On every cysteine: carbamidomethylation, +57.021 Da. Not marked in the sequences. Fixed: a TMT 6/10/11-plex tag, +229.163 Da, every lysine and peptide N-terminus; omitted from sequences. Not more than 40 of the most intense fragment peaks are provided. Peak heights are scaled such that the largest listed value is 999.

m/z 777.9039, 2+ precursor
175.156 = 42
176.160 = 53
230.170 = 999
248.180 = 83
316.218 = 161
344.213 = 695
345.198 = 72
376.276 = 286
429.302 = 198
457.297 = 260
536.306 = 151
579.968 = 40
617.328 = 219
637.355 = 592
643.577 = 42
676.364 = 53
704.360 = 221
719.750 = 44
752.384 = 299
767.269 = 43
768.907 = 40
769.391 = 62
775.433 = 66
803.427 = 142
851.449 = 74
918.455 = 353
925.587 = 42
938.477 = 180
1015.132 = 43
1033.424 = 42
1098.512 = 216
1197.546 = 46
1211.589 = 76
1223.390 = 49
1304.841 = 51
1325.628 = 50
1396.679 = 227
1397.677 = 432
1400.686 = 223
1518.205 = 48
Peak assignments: 376.276 is y1 | 536.306 is y2 | 637.355 is y3 | 752.384 is y4 | 851.449 is y5 | 938.477 is y6 | 1098.512 is y7 | 1211.589 is y8 | 344.213 is b1 | 457.297 is b2 | 617.328 is b3 | 704.360 is b4 | 803.427 is b5 | 918.455 is b6 | 316.218 is a1 | 429.302 is a2 | 676.364 is a4 | 775.433 is a5 | 769.391 is p-NH3^2 | 230.170 is cleaved tag
First choice: NICSVDTCK
Match probability: 99%
Not ruled out: none
Modifications: only the fixed ones; Calculated monoisotopic mass: 1553.7947 Da; Share of listed intensity explained: 76%; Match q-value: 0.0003; Protein match: Nuclease EXOG, mitochondrial (EXOG, Q9Y2C4); Species: Homo sapiens; Observed mass: 1553.793 Da; Order not shown by the fragments: none

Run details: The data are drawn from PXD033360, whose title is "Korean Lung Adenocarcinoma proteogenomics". The sample analysed here came from Homo sapiens. Sample details: material: lung tissue; clinical group: never-smoker lung adenocarcinoma without EGFR or ALK alteration; extract: tryptic peptides, high-pH reversed-phase fraction, global proteome; fraction: 18. enzyme=trypsin. Fragmentation: HCD; instrument: Q Exactive.